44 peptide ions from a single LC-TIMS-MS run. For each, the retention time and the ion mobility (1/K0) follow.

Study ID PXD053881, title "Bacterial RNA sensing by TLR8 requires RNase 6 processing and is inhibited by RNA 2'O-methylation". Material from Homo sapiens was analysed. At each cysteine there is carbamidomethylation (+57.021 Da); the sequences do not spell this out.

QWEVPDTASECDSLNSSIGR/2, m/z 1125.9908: 65.1 min, 1/K0 1.194
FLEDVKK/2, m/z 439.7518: 13.5 min, 1/K0 0.776
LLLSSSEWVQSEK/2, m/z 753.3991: 62.0 min, 1/K0 1.012
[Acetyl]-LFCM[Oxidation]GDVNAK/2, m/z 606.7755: 24.6 min, 1/K0 0.906
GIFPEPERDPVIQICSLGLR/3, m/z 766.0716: 82.6 min, 1/K0 0.916
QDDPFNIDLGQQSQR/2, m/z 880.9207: 65.6 min, 1/K0 1.066
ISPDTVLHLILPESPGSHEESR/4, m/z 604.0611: 82.7 min, 1/K0 0.870
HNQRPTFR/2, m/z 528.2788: 2.7 min, 1/K0 0.840
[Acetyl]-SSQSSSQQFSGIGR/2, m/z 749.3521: 27.3 min, 1/K0 0.987
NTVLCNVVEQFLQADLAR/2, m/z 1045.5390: 94.8 min, 1/K0 1.200
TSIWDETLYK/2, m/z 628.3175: 65.5 min, 1/K0 0.918
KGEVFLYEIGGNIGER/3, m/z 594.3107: 66.7 min, 1/K0 0.824
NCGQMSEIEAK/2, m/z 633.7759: 15.9 min, 1/K0 0.940
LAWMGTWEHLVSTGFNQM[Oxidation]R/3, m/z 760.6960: 85.8 min, 1/K0 0.900
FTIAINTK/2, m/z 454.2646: 43.5 min, 1/K0 0.794
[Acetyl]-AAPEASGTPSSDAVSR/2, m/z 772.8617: 17.6 min, 1/K0 0.980
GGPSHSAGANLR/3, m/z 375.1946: 4.9 min, 1/K0 0.701
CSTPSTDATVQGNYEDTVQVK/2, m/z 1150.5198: 41.8 min, 1/K0 1.256
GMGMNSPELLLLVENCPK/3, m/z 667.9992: 85.3 min, 1/K0 0.931
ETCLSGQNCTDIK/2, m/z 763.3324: 18.7 min, 1/K0 1.000
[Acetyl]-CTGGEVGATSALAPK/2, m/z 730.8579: 42.8 min, 1/K0 1.085
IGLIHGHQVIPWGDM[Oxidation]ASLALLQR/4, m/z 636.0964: 78.2 min, 1/K0 0.892
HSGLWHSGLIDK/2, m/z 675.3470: 27.7 min, 1/K0 0.953
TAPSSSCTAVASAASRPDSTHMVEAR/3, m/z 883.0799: 28.7 min, 1/K0 1.035
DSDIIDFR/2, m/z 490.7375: 53.6 min, 1/K0 0.824
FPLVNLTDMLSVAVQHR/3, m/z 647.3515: 90.0 min, 1/K0 0.906
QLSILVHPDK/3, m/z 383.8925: 33.7 min, 1/K0 0.739
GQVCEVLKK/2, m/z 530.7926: 10.3 min, 1/K0 0.869
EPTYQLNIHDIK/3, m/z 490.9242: 45.9 min, 1/K0 0.791
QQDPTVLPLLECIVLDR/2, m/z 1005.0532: 93.7 min, 1/K0 1.179
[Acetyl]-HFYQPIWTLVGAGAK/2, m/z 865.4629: 85.0 min, 1/K0 1.099
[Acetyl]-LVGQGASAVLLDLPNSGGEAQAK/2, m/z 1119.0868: 82.5 min, 1/K0 1.234
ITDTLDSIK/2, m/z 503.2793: 20.9 min, 1/K0 0.849
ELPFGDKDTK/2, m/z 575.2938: 20.9 min, 1/K0 0.886
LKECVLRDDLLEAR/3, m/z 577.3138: 47.0 min, 1/K0 0.833
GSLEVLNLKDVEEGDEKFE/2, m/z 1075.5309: 72.4 min, 1/K0 1.243
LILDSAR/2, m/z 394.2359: 24.5 min, 1/K0 0.773
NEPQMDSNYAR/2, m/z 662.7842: 15.8 min, 1/K0 0.941
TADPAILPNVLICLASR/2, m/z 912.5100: 90.0 min, 1/K0 1.115
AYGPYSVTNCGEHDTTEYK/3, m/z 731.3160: 32.5 min, 1/K0 0.925
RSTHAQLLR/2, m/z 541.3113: 23.2 min, 1/K0 0.892
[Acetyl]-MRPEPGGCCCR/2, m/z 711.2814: 14.4 min, 1/K0 0.940
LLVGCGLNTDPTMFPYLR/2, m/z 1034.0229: 86.1 min, 1/K0 1.164
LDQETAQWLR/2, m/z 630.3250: 47.8 min, 1/K0 0.960